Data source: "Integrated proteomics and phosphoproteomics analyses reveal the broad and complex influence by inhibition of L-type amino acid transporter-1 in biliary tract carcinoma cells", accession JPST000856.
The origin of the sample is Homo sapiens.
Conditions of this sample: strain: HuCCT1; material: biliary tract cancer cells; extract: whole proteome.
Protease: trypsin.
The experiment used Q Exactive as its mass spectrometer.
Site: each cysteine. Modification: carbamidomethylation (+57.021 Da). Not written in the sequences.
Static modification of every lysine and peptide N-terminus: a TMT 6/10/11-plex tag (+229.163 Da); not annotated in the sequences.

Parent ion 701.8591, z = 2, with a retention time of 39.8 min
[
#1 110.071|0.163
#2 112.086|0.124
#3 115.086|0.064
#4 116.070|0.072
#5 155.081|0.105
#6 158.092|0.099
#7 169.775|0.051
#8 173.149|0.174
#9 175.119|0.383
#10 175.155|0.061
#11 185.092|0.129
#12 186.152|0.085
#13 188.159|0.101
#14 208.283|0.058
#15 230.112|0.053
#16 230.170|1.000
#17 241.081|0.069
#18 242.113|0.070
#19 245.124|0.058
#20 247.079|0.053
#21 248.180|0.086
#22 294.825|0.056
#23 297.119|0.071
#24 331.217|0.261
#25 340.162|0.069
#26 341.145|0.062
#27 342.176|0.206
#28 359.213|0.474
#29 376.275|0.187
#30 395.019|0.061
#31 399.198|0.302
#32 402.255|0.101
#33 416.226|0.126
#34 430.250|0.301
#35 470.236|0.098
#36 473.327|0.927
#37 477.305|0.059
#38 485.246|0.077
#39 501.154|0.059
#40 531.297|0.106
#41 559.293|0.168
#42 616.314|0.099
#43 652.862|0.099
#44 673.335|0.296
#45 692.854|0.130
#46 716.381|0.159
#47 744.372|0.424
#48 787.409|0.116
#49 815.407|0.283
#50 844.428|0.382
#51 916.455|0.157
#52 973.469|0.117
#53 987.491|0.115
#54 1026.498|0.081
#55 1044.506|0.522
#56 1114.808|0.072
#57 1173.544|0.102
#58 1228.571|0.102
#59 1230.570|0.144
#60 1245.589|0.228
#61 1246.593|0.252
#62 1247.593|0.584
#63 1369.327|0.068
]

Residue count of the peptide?
13 amino acid residues.

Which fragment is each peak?
y1 = 175.119, y4 = 416.226, y9 = 787.409, y10 = 844.428, y11 = 973.469, b1 = 359.213, b2 = 430.250, b3 = 559.293, b4 = 616.314, b5 = 673.335, b6 = 744.372, b7 = 815.407, b8 = 916.455, b9 = 987.491, b10 = 1044.506, y1-NH3 = 158.092, y2-NH3 = 245.124, y3-NH3 = 342.176, y4-NH3 = 399.198, y5-NH3 = 470.236, b10-H2O = 1026.498, a1 = 331.217, a2 = 402.255, a3 = 531.297, a6 = 716.381, parent-H2O(2+) = 692.854, internal-GP = 155.081, internal-PS = 185.092, internal-TAG = 230.112, internal-GPS = 242.113, Imm-R-NH3 = 112.086, tag ion = 230.170

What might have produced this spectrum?
1) EAEGGAATAGPSR: firm

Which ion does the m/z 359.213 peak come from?
m/z 359.213 is identified as b1, representing the first residue (E), charge 1+.